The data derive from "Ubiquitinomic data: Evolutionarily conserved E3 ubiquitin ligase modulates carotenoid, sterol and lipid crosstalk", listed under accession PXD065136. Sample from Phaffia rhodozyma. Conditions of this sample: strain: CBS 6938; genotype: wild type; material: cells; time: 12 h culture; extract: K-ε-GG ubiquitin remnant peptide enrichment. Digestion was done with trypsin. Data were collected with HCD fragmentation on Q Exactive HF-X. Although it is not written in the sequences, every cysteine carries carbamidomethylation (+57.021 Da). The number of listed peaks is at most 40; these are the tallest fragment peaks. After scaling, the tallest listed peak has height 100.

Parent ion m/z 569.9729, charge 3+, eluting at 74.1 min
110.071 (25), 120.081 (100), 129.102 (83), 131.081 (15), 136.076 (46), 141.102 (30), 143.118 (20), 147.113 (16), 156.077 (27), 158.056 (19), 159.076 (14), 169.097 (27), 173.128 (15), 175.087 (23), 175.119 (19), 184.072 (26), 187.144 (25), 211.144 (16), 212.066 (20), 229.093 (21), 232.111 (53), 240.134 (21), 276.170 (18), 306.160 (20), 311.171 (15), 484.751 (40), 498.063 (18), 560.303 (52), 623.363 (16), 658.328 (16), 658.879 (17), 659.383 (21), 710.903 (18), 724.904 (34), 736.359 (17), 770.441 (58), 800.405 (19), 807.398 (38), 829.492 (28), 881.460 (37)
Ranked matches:
* NNYASLFKPLPSAGTK (90%)
Molecular formula: C78H122N20O23; Monoisotopic mass: 1706.8992 Da; Mass error: -1.3 ppm; Intensity explained: 39%; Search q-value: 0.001; Protein: Predicted tubulin-tyrosine ligase (A0A0F7SIZ8); Location: 229-244; Species: Phaffia rhodozyma; Order not shown by the fragments: S5-K8, P9-L10, P11-T15
Marked peaks:
110.071 25 n/a
120.081 100 F immonium
129.102 83 y_1-H2O
131.081 15 n/a
136.076 46 Y immonium
141.102 30 n/a
143.118 20 n/a
147.113 16 y_1
156.077 27 n/a
158.056 19 n/a
159.076 14 n/a
169.097 27 n/a
173.128 15 n/a
175.087 23 n/a
175.119 19 n/a
184.072 26 n/a
187.144 25 n/a
211.144 16 n/a
212.066 20 b_2-NH3
229.093 21 b_2
232.111 53 n/a
240.134 21 n/a
276.170 18 n/a
306.160 20 n/a
311.171 15 n/a
484.751 40 n/a
498.063 18 n/a
560.303 52 y_6
623.363 16 y_12(2+)
658.328 16 n/a
658.879 17 y_13(2+)
659.383 21 y_13(2+) iso1
710.903 18 n/a
724.904 34 n/a
736.359 17 n/a
770.441 58 y_8
800.405 19 n/a
807.398 38 n/a
829.492 28 n/a
881.460 37 n/a